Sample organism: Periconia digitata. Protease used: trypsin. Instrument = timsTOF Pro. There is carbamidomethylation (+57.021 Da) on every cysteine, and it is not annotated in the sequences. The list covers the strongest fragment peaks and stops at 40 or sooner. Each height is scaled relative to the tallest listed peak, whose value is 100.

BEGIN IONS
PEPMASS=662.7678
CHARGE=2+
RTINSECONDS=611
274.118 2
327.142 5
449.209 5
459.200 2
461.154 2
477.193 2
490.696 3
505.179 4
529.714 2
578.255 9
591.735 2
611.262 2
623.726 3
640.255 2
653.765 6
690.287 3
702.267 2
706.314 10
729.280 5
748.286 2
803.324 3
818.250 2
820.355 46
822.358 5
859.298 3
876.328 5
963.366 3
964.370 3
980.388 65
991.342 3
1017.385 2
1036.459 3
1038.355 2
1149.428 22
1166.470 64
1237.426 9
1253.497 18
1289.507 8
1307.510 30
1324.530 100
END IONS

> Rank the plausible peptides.
  ASWCNQECAAK (very high, 99%)

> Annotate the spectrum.
1324.530: precursor; 980.388: y(8); 1166.470: y(9); 820.355: y(7); 1149.428: y(9)-NH3; 1253.497: y(10); 706.314: y(6); 578.255: y(5); 653.765: precursor-H2O++; 449.209: y(4); 327.142: b(3)-H2O; 729.280: b(6)-H2O; 876.328: b(7); 505.179: b(4); 859.298: b(7)-NH3; 803.324: y(7)-NH3; 490.696: y(8)++; 963.366: y(8)-NH3; 274.118: internal SW; 461.154: internal WCN